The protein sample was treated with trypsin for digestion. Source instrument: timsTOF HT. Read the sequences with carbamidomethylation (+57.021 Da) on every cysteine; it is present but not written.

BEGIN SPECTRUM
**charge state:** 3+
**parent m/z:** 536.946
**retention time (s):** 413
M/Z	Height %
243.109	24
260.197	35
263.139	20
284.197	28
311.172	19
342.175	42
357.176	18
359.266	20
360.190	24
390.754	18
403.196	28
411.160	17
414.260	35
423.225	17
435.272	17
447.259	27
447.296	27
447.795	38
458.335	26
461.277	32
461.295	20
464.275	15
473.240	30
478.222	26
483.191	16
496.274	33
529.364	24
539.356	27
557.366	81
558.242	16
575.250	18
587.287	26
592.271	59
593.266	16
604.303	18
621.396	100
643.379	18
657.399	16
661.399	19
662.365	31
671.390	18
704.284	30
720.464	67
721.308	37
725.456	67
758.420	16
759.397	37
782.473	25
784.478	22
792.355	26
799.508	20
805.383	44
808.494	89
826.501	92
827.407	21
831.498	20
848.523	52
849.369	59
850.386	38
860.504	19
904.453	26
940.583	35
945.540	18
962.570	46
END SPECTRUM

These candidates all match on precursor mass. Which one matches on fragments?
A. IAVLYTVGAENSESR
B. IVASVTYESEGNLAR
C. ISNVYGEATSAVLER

It's A: IAVLYTVGAENSESR.

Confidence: 0.99
Explained peaks: 478.222 -> y4, 592.271 -> y5, 721.308 -> y6, 792.355 -> y7, 849.369 -> y8, 284.197 -> b3, 661.399 -> b6, 575.250 -> y5-NH3, 704.284 -> y6-NH3, 643.379 -> b6-H2O